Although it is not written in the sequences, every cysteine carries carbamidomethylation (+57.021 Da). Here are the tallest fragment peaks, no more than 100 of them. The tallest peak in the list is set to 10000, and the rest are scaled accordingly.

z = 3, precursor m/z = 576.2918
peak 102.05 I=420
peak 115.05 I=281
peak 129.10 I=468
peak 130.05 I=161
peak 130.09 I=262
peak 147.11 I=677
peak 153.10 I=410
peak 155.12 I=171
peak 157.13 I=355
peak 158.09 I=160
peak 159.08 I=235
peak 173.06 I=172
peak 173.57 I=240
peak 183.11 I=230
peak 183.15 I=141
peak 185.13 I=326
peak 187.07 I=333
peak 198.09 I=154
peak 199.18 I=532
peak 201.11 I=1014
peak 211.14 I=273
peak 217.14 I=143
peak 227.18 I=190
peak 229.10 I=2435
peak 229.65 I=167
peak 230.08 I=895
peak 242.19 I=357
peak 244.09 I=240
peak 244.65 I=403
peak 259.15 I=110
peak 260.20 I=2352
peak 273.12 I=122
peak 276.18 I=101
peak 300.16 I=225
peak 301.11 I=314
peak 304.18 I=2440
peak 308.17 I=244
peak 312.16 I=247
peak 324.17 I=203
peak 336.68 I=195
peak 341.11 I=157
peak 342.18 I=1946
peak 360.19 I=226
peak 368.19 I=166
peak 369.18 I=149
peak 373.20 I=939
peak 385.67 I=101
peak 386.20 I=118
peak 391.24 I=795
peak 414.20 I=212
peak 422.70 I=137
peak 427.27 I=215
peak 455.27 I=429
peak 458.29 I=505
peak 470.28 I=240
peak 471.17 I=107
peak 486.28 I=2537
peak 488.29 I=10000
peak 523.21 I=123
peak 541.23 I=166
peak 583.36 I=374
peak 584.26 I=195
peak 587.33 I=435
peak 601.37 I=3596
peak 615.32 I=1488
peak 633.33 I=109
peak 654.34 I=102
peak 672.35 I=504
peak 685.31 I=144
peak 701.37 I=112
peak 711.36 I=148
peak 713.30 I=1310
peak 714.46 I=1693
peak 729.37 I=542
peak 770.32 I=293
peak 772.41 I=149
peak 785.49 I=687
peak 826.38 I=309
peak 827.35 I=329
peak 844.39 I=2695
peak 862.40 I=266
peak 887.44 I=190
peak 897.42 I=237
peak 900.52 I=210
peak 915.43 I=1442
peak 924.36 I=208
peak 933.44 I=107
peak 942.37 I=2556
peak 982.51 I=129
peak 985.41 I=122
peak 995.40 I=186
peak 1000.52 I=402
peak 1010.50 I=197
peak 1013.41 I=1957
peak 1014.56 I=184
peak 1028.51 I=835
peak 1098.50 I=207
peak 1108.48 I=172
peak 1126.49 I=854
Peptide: RFS(ph)LEGGDALIPMLK (0.99)
Mods: phosphorylation on S3
Chemical formula: C74H124N19O24PS
Theoretical neutral mass: 1725.8525 Da
Precursor error: +0.6 ppm
Observed mass: 1725.854 Da
Order not shown by the fragments: R1-F2
Assignments: 102.05: E immonium; 115.05: internal GG; 129.10: y1-18; 130.09: y1-17; 147.11: y1; 157.13: internal AL-28; 159.08: internal EG-28; 173.06: internal GD; 183.15: internal IP-28; 185.13: internal AL; 187.07: internal EG; 199.18: internal LI-28; 201.11: internal PM-28; 211.14: internal IP; 227.18: internal LI; 229.10: internal PM; 230.08: internal GGD; 242.19: y2-18; 244.09: internal EGG; 244.65: y4^2+; 260.20: y2; 276.18: a2; 300.16: internal LEG; 301.11: internal GGDA; 304.18: b2; 308.17: b5-98^2+; 336.68: b6-98^2+; 342.18: internal IPM; 373.20: b3-98; 385.67: b6^2+; 391.24: y3; 422.70: b8-98^2+; 455.27: internal LIPM; 470.28: y4-18; 471.17: b3; 486.28: b4-98; 488.29: y4; 584.26: b4; 601.37: y5; 615.32: b5-98; 672.35: b6-98; 685.31: a5; 713.30: b5; 714.46: y6; 729.37: b7-98; 770.32: b6; 785.49: y7; 844.39: b8-98; 900.52: y8; 915.43: b9-98; 924.36: b8-18; 942.37: b8; 985.41: a9; 995.40: b9-18; 1013.41: b9; 1014.56: y10; 1028.51: b10-98; 1098.50: a10; 1108.48: b10-18; 1126.49: b10

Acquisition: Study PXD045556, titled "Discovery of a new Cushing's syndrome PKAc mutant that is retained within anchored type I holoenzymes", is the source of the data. The study's record names Escherichia coli and Homo sapiens. Recorded for this sample: material: purified recombinant PKA catalytic subunit; genotype: PKAc W196G; method: nano-LC C18, Orbitrap Fusion, HCD DDA.